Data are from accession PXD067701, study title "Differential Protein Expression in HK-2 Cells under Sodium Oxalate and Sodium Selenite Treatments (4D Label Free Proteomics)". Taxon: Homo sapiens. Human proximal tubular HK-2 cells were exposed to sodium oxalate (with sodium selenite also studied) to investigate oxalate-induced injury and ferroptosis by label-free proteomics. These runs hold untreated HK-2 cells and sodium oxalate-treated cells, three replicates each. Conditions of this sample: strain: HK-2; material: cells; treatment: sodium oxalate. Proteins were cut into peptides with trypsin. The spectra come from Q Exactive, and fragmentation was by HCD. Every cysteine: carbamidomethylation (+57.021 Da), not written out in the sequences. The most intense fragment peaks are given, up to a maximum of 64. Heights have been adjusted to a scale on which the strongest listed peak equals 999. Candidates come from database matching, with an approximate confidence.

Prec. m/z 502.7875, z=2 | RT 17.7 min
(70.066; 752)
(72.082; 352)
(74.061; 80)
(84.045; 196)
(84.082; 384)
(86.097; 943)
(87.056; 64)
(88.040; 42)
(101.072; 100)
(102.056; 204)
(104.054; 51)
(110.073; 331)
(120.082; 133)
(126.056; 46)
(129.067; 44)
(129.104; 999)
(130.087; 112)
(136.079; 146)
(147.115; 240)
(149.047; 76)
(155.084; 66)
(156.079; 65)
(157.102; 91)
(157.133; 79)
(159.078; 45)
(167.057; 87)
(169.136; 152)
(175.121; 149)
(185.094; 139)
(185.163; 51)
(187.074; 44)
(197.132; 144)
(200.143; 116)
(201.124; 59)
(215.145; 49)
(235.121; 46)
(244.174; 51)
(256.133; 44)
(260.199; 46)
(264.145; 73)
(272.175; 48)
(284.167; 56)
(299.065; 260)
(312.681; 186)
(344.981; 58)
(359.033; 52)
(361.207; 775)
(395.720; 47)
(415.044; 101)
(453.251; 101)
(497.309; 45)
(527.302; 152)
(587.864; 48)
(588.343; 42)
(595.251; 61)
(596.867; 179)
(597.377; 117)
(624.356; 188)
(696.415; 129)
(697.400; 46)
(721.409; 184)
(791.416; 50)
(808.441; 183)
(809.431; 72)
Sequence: VPSPPPASPR (secure, 99%)
Modified residues: none
Precursor error: +15.3 ppm
Matched intensity: 35%
Backbone bonds with an ion: 7 of 9
Source protein: Serine protease HTRA2, mitochondrial (HTRA2, O43464)
Observed mass: 1003.560 Da
Peptide ends: one end was not made by the enzyme
Stretches of unproven order: P6-S8
Peak labels: 70.066: immonium P | 72.082: immonium V | 169.136: a2 | 175.121: y1 | 197.132: b2 | 256.133: internal PAS | 272.175: y2 | 284.167: b3 | 312.681: y6 2+ | 361.207: y7 2+ | 395.720: y8-H2O 2+ | 453.251: y9 2+ | 527.302: y5 | 624.356: y6 | 721.409: y7 | 791.416: y8-NH3 | 808.441: y8